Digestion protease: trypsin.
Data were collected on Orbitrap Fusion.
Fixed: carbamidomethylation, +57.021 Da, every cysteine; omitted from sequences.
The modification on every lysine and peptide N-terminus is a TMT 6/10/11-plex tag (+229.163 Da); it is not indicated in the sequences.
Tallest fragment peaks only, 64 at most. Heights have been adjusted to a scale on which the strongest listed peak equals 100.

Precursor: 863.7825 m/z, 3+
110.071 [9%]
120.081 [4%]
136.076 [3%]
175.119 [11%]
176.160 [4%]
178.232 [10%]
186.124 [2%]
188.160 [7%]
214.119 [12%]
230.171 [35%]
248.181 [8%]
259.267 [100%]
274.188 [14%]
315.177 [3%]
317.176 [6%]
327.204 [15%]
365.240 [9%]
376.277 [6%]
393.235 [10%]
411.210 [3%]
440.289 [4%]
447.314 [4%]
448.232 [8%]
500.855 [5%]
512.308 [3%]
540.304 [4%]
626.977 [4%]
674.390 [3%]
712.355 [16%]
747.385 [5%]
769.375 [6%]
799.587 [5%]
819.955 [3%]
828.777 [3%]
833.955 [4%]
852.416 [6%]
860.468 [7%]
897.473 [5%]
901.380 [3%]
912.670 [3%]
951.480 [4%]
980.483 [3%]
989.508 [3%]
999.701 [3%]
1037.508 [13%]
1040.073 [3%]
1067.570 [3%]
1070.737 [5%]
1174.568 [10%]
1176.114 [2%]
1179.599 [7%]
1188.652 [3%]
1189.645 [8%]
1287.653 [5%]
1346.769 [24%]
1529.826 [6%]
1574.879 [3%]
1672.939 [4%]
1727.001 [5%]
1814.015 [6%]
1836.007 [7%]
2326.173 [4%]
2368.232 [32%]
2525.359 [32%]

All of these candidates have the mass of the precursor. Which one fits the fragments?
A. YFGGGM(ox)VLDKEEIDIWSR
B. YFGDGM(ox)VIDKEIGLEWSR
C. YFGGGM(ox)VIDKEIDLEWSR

Answer B: YFGDGM(ox)VIDKEIGLEWSR. Counting the matched b and y ions gives 4 for A, 11 for B and 4 for C.

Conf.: 99%
Identified fragments: 175.119 is y_1, 448.232 is y_3, 747.385 is y_6, 860.468 is y_7, 989.508 is y_8, 1346.769 is y_9, 1574.879 is y_11, 393.235 is b_1, 540.304 is b_2, 712.355 is b_4, 769.375 is b_5, 1814.015 is y_14-CH4SO, 852.416 is b_6-CH4SO, 951.480 is b_7-CH4SO, 1179.599 is b_9-CH4SO, 1836.007 is b_13-CH4SO, 365.240 is a_1, 512.308 is a_2, 120.081 is imm. F, 136.076 is imm. Y, 230.171 is tag ion